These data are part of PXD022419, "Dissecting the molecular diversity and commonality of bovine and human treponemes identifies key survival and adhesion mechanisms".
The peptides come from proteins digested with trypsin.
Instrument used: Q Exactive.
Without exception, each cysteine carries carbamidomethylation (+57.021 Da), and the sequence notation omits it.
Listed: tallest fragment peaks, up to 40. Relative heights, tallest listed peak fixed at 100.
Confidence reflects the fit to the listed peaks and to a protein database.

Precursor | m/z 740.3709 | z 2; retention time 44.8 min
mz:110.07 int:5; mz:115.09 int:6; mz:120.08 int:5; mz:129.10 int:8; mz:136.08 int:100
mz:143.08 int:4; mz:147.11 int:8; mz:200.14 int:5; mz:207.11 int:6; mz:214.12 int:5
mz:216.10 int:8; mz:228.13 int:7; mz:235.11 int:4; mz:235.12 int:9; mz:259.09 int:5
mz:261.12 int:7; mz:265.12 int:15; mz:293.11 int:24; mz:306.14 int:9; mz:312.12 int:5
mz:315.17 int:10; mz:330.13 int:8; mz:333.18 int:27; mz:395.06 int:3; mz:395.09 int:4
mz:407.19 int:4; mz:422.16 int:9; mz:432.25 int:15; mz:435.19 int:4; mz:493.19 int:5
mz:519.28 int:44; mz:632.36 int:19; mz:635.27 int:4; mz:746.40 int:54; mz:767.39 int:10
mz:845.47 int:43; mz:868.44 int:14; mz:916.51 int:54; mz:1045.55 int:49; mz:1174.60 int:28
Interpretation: AAYEEAVNISVGEK (very strong, 99%)
Molecular formula: C64H102N16O24 | Calculated monoisotopic mass: 1478.7253 Da | Error: +1.3 ppm | Cleavages seen: 11 of 13 | Neutral mass: 1478.727 Da
Assignments: 115.09 (a2+), 129.10 (y1-H2O+), 136.08 (Imm-Y), 143.08 (b2+), 147.11 (y1+), 200.14 (NI-CO internal), 207.11 (AY-CO internal), 214.12 (VN internal), 228.13 (NI internal), 235.11 (AY internal), 259.09 (EE internal), 265.12 (YE-CO internal), 293.11 (YE internal), 306.14 (b3+), 312.12 (EEA-H2O internal), 315.17 (y3-H2O+), 330.13 (EEA internal), 333.18 (y3+), 407.19 (a4+), 422.16 (YEE internal), 432.25 (y4+), 435.19 (b4+), 493.19 (AYEE internal), 519.28 (y5+), 632.36 (y6+), 635.27 (b6+), 746.40 (y7+), 845.47 (y8+), 916.51 (y9+), 1045.55 (y10+), 1174.60 (y11+)